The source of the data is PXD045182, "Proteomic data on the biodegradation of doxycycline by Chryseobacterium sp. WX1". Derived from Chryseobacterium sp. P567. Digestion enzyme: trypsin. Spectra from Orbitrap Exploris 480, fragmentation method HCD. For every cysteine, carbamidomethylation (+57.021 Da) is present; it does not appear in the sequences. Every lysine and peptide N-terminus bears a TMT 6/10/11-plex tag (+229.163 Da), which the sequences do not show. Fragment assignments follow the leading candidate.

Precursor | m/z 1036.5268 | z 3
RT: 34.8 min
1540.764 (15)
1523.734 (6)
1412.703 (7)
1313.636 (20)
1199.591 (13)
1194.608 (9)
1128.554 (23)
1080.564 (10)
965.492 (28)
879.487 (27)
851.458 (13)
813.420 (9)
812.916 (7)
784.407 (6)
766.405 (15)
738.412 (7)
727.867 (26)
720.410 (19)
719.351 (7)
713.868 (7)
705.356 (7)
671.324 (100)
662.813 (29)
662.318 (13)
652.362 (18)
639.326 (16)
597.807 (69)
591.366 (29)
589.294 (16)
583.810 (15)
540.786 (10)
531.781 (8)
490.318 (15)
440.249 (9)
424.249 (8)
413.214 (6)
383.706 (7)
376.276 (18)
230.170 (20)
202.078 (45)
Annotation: y1 +K (376.276) | y2 +N (490.318) | y3 +T (591.366) | y4 +E (720.410) | y6 +NM (965.492) | y7 +Y (1128.554) | y8 +A (1199.591) | y9 +N (1313.636) | y10 +V (1412.703) | y12 +GA (1540.764) | b2 +GH (424.249) | b4 +LD (652.362) | b5 +N (766.405) | b5++ (383.706) | b6 +I (879.487) | b6++ (440.249) | b8 +SN (1080.564) | b8++ (540.786) | b9 +N (1194.608) | b9++ (597.807) | b10++ +M(ox) (671.324) | b11++ +L (727.867) | b12++ +I (784.407) | b13++ +G (812.916) | y12-NH3 (1523.734) | b8-H2O++ (531.781) | b9-NH3++ (589.294) | b10-H2O++ (662.318) | b10-NH3++ (662.813) | b11-NH3++ (719.351) | a5 (738.412) | intact tag (230.170) | b13++ isotope (813.420)
Proposed sequence: GHLDNISNNM(ox)LIGAVNAYNMETNK
Confidence: 99%
Other contenders: none
Modified residues: oxidation on M10; Calculated monoisotopic mass: 3106.5581 Da; Precursor error: +0.1 ppm; Intensity explained: 85%; Bond coverage: 19 of 23